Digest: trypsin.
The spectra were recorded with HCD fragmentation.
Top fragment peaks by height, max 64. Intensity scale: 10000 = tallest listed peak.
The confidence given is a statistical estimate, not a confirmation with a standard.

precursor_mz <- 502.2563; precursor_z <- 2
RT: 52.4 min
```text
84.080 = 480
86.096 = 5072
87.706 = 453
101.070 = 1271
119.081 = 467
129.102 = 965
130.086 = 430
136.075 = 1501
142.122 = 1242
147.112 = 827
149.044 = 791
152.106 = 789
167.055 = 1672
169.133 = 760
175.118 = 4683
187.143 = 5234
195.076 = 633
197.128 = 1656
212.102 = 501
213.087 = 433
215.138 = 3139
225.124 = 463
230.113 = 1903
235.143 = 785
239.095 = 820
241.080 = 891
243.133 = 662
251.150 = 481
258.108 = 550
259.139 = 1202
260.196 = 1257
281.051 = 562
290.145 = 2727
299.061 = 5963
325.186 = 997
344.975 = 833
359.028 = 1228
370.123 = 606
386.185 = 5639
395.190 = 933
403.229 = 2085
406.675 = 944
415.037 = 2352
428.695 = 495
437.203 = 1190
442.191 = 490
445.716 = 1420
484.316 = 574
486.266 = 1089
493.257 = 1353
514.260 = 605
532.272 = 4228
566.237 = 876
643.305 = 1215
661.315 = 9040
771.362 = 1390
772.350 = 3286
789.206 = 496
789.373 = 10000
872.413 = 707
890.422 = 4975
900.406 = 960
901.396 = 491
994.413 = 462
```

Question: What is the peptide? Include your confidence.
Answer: LTQEEIDR (prob. 0.99)

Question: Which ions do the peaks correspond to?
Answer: 86.096 immonium L/I | 101.070 immonium Q | 175.118 y1 | 187.143 a2 | 197.128 b2-18 | 212.102 int. TQ-18 | 215.138 b2 | 225.124 int. EI-18 | 230.113 int. TQ | 243.133 int. EI | 258.108 int. QE | 290.145 y2 | 325.186 b3-18 | 386.185 y6-18^2+ | 395.190 y6^2+ | 403.229 y3 | 437.203 y7-17^2+ | 445.716 y7^2+ | 514.260 y4-18 | 532.272 y4 | 643.305 y5-18 | 661.315 y5 | 771.362 y6-18 | 772.350 y6-17 | 789.373 y6 | 872.413 y7-18 | 890.422 y7

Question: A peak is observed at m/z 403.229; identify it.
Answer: That's y3 at m/z 403.229, in other words the last 3 residues (IDR), charge 1+.